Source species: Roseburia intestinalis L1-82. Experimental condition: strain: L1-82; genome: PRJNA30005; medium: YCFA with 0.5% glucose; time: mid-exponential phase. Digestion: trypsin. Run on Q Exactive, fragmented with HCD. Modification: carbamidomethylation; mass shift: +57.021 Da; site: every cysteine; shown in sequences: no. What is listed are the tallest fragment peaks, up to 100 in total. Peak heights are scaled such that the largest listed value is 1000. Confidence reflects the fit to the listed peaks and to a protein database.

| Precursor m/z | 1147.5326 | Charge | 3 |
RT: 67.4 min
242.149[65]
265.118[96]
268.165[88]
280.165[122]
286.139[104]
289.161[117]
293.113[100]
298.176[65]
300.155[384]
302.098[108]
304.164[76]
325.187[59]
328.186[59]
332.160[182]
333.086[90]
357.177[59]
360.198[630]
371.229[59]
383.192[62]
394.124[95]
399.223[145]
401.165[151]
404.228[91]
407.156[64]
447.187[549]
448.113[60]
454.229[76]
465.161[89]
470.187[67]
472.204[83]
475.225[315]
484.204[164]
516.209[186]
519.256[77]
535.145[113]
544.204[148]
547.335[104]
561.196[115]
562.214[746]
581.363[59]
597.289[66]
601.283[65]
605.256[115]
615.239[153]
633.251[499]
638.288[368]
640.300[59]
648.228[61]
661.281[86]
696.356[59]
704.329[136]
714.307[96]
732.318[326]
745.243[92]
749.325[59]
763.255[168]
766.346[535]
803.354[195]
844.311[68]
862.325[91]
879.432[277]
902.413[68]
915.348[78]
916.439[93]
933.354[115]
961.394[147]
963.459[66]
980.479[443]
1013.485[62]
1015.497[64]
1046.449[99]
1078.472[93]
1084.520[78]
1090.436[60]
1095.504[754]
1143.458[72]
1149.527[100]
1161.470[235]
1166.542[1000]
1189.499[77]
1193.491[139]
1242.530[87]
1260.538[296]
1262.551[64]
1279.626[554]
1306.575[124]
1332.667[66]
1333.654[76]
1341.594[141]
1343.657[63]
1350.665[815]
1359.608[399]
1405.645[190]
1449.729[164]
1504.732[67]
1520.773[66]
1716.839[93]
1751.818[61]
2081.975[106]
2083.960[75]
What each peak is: 1166.542 = y10, 1350.665 = y12, 1095.504 = y9, 562.214 = internal-PAYDD, 360.198 = y3, 1279.626 = y11, 447.187 = internal-PAYD, 766.346 = y6, 633.251 = internal-PAYDDA, 980.479 = y8, 1359.608 = b13, 300.155 = b3, 638.288 = y5, 475.225 = y4, 1260.538 = b12, 879.432 = y7, 1161.470 = b11, 332.160 = internal-PAY, 1449.729 = y13, 401.165 = internal-GDLD, 399.223 = b4, 1341.594 = b13-H2O, 289.161 = y2, 933.354 = b9, 302.098 = internal-DDA, 2081.975 = y19, 286.139 = internal-GDL, 1046.449 = b10, 394.124 = internal-YDD, 1078.472 = y9-NH3, 333.086 = internal-DCG, 465.161 = internal-AYDD, 268.165 = internal-VPA, 1242.530 = b12-H2O, 915.348 = b9-H2O, 1143.458 = b11-H2O, 963.459 = y8-NH3, 1520.773 = y14, 242.149 = internal-IQ, 601.283 = b6, 407.156 = internal-QYD, 448.113 = internal-DCGD, 371.229 = a4, 328.186 = internal-VEV, 357.177 = internal-DAVA, 749.325 = y6-NH3
First choice: AVEVSDCGDLDVVPAYDDAVALADTIQYDANR [very high, 99%]
Chemical formula: C146H226N38O56S
Theoretical neutral mass: 3439.5726 Da
Mass error: +1.0 ppm
Explained intensity: 68%
Bonds covered: 21 of 31
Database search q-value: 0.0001
Observed mass: 3439.576 Da
Order not fixed by the main ion series: A1-E3, S5-D6, C7-D9, P14-D18, N31-R32